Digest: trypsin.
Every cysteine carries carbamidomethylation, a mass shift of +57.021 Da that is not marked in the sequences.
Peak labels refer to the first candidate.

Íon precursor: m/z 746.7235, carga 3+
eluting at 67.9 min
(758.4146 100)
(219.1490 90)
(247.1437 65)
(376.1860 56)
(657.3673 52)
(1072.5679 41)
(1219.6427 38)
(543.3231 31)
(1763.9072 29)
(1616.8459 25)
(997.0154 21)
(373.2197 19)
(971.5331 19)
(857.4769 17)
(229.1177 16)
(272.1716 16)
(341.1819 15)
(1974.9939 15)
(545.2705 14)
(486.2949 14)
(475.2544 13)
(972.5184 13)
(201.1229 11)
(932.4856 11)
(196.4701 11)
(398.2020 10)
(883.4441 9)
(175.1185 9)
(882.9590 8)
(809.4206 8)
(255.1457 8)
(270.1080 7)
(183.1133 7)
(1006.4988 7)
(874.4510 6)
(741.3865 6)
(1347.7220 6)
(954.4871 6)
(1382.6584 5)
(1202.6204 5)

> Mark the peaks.
| m/z | ion |
|---|---|
| 175.1185 | y1 |
| 272.1716 | y2 |
| 373.2197 | y3 |
| 543.3231 | y5 |
| 657.3673 | y6 |
| 758.4146 | y7 |
| 857.4769 | y8 |
| 971.5331 | y9 |
| 1072.5679 | y10 |
| 1219.6427 | y11 |
| 1616.8459 | y15 |
| 1763.9072 | y16 |
| 247.1437 | b2 |
| 376.1860 | b3 |
| 475.2544 | b4 |
| 255.1457 | y2-NH3 |
| 741.3865 | y7-NH3 |
| 1202.6204 | y11-NH3 |
| 1974.9939 | y18-NH3 |
| 219.1490 | a2 |
| 183.1133 | VT-H2O internal |
| 201.1229 | VT internal |
| 229.1177 | VE internal |
| 270.1080 | GPD internal |
| 341.1819 | PDK internal |
| 398.2020 | GPDK internal |

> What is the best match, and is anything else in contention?
#1 FVEVFGPDKFTNVTNGITPR, 0.99